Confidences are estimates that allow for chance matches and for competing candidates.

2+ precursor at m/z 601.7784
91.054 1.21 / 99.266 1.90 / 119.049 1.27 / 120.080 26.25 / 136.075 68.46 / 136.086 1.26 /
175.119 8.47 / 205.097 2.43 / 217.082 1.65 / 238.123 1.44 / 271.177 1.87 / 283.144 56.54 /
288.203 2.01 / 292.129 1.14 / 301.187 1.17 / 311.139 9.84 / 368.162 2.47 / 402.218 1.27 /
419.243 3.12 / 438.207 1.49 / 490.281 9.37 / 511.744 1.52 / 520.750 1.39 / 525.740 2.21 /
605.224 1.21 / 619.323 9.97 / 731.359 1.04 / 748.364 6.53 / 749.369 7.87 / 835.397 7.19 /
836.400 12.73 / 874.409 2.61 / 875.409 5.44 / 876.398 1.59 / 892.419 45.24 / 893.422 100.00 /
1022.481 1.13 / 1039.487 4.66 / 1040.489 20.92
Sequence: YFGSEEAMIR
Match probability: 0.99
PTMs: none | Theoretical neutral mass: 1201.5438 Da | Bonds covered: 9 of 9 | Measured neutral mass: 1201.542 Da | Termini: one end was not made by the enzyme
Labelled peaks: [(175.12, "y1 +R"), (288.20, "y2 +I"), (419.24, "y3 +M"), (490.28, "y4 +A"), (619.32, "y5 +E"), (748.36, "y6 +E"), (835.40, "y7 +S"), (892.42, "y8 +G"), (1039.49, "y9 +F"), (311.14, "b2 +YF"), (368.16, "b3 +G"), (271.18, "y2-NH3"), (402.22, "y3-NH3"), (874.41, "y8-H2O"), (283.14, "a2"), (205.10, "FG internal"), (217.08, "SE internal"), (292.13, "FGS internal"), (120.08, "immonium F"), (136.08, "immonium Y")]

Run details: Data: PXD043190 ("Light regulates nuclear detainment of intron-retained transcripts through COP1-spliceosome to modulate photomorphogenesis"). The sample was prepared from Arabidopsis thaliana. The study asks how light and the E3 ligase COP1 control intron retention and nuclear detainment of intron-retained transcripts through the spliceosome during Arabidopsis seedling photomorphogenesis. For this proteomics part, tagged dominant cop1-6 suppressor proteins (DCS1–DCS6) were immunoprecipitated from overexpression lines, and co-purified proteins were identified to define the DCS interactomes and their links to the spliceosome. The sample: genotype: DCS1 overexpression (YFP tag); treatment: immunoprecipitation bait DCS1 (YFP tag). Cleavage enzyme: trypsin. Instrument used: Orbitrap Fusion. Fragmentation used: HCD.